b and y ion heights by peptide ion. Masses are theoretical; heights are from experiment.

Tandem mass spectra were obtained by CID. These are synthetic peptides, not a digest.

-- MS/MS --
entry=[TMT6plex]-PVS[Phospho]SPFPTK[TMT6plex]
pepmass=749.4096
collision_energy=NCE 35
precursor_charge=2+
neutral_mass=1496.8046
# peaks
376.276 21 <y1+> / 426.291 30 <b2+> / 477.323 4 <y2+> / 574.376 60 <y3+> / 586.302 2 <y8++> / 593.290 2 <b3+>
680.322 8 <b4+> / 721.445 28 <y4+> / 777.375 7 <b5+> / 818.497 80 <y5+> / 905.529 100 <y6+> / 924.443 20 <b6+>
1072.528 8 <y7+> / 1122.543 4 <b8+> / 1171.596 9 <y8+>

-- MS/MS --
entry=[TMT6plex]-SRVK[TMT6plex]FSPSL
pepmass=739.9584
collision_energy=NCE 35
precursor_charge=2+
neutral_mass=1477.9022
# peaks
219.134 1 <y2+> / 316.187 11 <y3+> / 317.202 6 <b1+> / 403.219 2 <y4+> / 465.318 16 <b4++> / 473.303 11 <b2+>
538.853 30 <b5++> / 550.287 2 <y5+> / 572.372 5 <b3+> / 582.369 77 <b6++> / 630.895 18 <b7++> / 674.411 100 <b8++>
907.545 11 <y6+> / 929.630 3 <b4+> / 1006.613 16 <y7+> / 1076.698 6 <b5+> / 1162.715 1 <y8+> / 1163.730 24 <b6+>

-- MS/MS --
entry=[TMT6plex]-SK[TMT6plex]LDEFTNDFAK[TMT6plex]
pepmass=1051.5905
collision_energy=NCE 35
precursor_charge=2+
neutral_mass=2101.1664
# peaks
376.276 15 <y1+> / 447.313 6 <y2+> / 594.381 66 <y3+> / 674.460 13 <b2+> / 709.408 9 <y4+> / 754.904 18 <b9++>
787.544 10 <b3+> / 823.451 10 <y5+> / 828.438 3 <b10++> / 863.956 3 <b11++> / 893.493 5 <y11++> / 902.571 100 <b4+>
924.499 8 <y6+> / 1031.614 13 <b5+> / 1071.567 15 <y7+> / 1178.682 9 <b6+> / 1200.610 50 <y8+> / 1279.730 5 <b7+>
1315.637 10 <y9+> / 1393.773 6 <b8+> / 1428.721 9 <y10+> / 1508.800 62 <b9+> / 1655.868 7 <b10+> / 1726.905 10 <b11+>

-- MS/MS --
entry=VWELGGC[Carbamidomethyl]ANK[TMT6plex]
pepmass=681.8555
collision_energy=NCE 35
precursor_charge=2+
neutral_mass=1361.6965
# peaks
286.155 42 <b2+> / 376.276 97 <y1+> / 389.708 2 <y5++> / 415.198 53 <b3+> / 418.218 3 <y6++> / 474.760 13 <y7++>
490.319 58 <y2+> / 528.282 33 <b4+> / 539.282 49 <y8++> / 561.356 51 <y3+> / 585.303 16 <b5+> / 632.321 21 <y9++>
642.325 19 <b6+> / 721.386 30 <y4+> / 778.408 55 <y5+> / 802.355 19 <b7+> / 835.429 100 <y6+> / 873.392 26 <b8+>
948.513 60 <y7+> / 987.435 53 <b9+> / 1077.556 39 <y8+>

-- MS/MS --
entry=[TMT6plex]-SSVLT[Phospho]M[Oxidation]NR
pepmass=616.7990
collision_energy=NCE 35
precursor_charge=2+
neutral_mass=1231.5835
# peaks
175.119 6 <y1+> / 289.162 11 <y2+> / 317.202 15 <b1+> / 404.234 11 <b2+> / 415.186 6 <y6++> / 436.197 100 <y3+>
458.702 6 <y7++> / 503.303 40 <b3+> / 730.295 9 <y5+> / 797.401 2 <b5+> / 829.364 8 <y6+> / 916.396 8 <y7+>
944.436 6 <b6+> / 1058.479 20 <b7+>

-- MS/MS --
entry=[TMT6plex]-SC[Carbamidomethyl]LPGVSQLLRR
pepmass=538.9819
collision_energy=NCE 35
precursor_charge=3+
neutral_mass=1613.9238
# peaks
175.119 15 <y1+> / 279.198 2 <y4++> / 317.202 3 <b1+> / 331.220 3 <y2+> / 343.227 2 <y5++> / 386.743 10 <y6++>
436.277 3 <y7++> / 444.304 8 <y3+> / 464.788 1 <y8++> / 477.233 24 <b2+> / 513.314 19 <y9++> / 557.388 4 <y4+>
569.856 6 <y10++> / 590.317 46 <b3+> / 649.872 12 <y11++> / 685.447 4 <y5+> / 687.370 2 <b4+> / 720.913 100 <b11++>
744.391 36 <b5+> / 772.479 6 <y6+> / 843.460 13 <b6+> / 930.492 4 <b7+> / 1058.550 3 <b8+> / 1171.634 2 <b9+>
1284.718 2 <b10+>

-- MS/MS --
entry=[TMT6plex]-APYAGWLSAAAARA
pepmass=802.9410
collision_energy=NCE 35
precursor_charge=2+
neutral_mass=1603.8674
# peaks
301.207 40 <b1+> / 317.193 1 <y3+> / 388.230 3 <y4+> / 398.260 2 <b2+> / 458.754 2 <y9++> / 459.267 6 <y5+>
530.305 5 <y6+> / 561.323 10 <b3+> / 604.315 5 <y12++> / 617.337 16 <y7+> / 632.361 15 <b4+> / 652.841 10 <y13++>
689.382 14 <b5+> / 730.421 16 <y8+> / 758.417 51 <b13++> / 875.461 14 <b6+> / 916.500 7 <y9+> / 973.521 25 <y10+>
988.545 10 <b7+> / 1044.558 17 <y11+> / 1075.577 6 <b8+> / 1146.615 5 <b9+> / 1207.622 4 <y12+> / 1217.652 6 <b10+>
1288.689 5 <b11+> / 1304.675 100 <y13+> / 1359.726 2 <b12+>

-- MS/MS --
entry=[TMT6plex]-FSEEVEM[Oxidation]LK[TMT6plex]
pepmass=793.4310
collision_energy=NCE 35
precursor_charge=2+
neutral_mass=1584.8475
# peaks
376.276 50 <y1+> / 593.313 50 <b3+> / 722.356 100 <b4+> / 950.467 100 <b6+> / 1210.586 50 <b8+>

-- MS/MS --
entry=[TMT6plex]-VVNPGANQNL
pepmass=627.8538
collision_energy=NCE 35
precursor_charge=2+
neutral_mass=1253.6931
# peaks
246.145 5 <y2+> / 329.239 4 <b1+> / 374.203 4 <y3+> / 428.307 40 <b2+> / 488.246 16 <y4+> / 542.350 100 <b3+>
559.283 2 <y5+> / 616.305 6 <y6+> / 639.403 5 <b4+> / 696.424 17 <b5+> / 713.358 62 <y7+> / 767.461 42 <b6+>
827.401 40 <y8+> / 881.504 14 <b7+> / 926.469 4 <y9+> / 1009.563 16 <b8+>

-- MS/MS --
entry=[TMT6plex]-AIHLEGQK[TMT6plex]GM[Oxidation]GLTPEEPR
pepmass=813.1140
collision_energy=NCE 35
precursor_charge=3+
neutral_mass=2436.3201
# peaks
272.172 40 <y2+> / 627.310 20 <y5+> / 668.411 20 <b8++> / 793.477 20 <b5+> / 794.422 10 <y12++> / 798.950 20 <b11++>
822.932 20 <y13++> / 855.492 20 <b12++> / 1012.525 20 <y16++> / 1019.064 30 <b15++> / 1069.067 10 <y17++> / 1083.585 100 <b16++>

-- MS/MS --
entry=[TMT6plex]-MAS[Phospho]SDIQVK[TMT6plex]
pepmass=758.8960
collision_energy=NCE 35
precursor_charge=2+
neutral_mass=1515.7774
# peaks
361.211 16 <b1+> / 376.276 47 <y1+> / 432.248 14 <b2+> / 475.344 36 <y2+> / 599.246 1 <b3+> / 603.403 24 <y3+>
686.278 6 <b4+> / 716.487 100 <y4+> / 801.305 54 <b5+> / 831.514 12 <y5+> / 914.389 18 <b6+> / 918.546 81 <y6+>
1042.448 11 <b7+> / 1085.544 9 <y7+> / 1141.516 34 <b8+> / 1156.581 4 <y8+>

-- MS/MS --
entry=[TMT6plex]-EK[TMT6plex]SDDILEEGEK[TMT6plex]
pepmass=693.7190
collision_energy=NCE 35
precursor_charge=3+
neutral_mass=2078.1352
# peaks
359.213 2 <b1+> / 376.276 11 <y1+> / 402.255 1 <b3++> / 410.716 2 <y5++> / 459.768 34 <b4++> / 505.318 5 <y2+>
517.282 100 <b5++> / 562.340 25 <y3+> / 573.824 30 <b6++> / 630.366 28 <b7++> / 682.343 1 <y10++> / 759.409 21 <b9++>
787.919 5 <b10++> / 820.425 14 <y5+> / 852.441 7 <b11++> / 860.972 5 <y11++> / 933.509 9 <y6+> / 1033.557 3 <b5+>
1046.593 18 <y7+> / 1146.641 2 <b6+> / 1161.620 9 <y8+> / 1259.725 2 <b7+>